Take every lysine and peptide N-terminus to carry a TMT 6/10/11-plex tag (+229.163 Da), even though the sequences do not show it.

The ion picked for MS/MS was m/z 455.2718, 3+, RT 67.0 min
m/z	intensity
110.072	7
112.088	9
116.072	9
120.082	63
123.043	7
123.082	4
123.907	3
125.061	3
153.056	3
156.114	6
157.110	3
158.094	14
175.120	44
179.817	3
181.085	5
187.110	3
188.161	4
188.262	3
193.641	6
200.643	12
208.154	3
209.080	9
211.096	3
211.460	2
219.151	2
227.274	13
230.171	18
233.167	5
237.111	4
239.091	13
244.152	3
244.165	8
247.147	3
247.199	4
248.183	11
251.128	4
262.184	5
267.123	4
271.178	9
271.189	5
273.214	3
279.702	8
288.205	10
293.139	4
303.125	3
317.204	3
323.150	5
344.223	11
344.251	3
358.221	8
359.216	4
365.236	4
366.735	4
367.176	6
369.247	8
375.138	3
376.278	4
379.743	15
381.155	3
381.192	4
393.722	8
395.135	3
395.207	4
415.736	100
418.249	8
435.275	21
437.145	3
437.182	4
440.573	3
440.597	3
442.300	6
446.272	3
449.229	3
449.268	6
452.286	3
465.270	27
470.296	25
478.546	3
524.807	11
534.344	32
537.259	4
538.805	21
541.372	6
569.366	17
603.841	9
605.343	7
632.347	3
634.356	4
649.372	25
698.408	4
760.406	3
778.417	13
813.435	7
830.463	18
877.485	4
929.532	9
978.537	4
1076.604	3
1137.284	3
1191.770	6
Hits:
1. RTVEDVFLR (confidence 0.99)
Modified residues: only the fixed ones
Formula: C58[13C]4H103N16[15N]O17
Error: +8.3 ppm
Explained intensity: 61%
Protein: Small ribosomal subunit protein uS3m (MRPS24, Q96EL2)
Residues: 85-93
Precursor neutral mass: 1362.794 Da
Peptide ends: one end was not made by the enzyme
Fragment annotation: y1 +R (175.120); y2 +L (288.205); y3 +F (435.275); y4 +V (534.344); y5 +D (649.372); y6 +E (778.417); y7 +V (877.485); y8 +T (978.537); b1^2 +R (193.641); b2^2 +T (244.165); b4^2 +VE (358.221); b5 +D (830.463); b5^2 (415.736); b6 +V (929.532); b6^2 (465.270); b7 +F (1076.604); b7^2 (538.805); y1-H2O (157.110); y1-NH3 (158.094); y2-NH3 (271.178); y3-NH3 (418.249); y5-NH3 (632.347); y6-H2O (760.406); b2-NH3 (470.296); b3-NH3 (569.366); b4-NH3 (698.408); b5-NH3 (813.435); parent-H2O^3 (449.268); VF-CO internal (219.151); VF internal (247.147); imm. R-NH3 (112.088); imm. F (120.082); whole tag (230.171)

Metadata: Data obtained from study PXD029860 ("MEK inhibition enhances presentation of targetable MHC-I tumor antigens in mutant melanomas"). The specimen is from Homo sapiens. Conditions of this sample: strain: SK-MEL-28; material: melanoma cells. Protease for the digest: trypsin. The measurements used Orbitrap Exploris 480 as the mass spectrometer and HCD for fragmentation.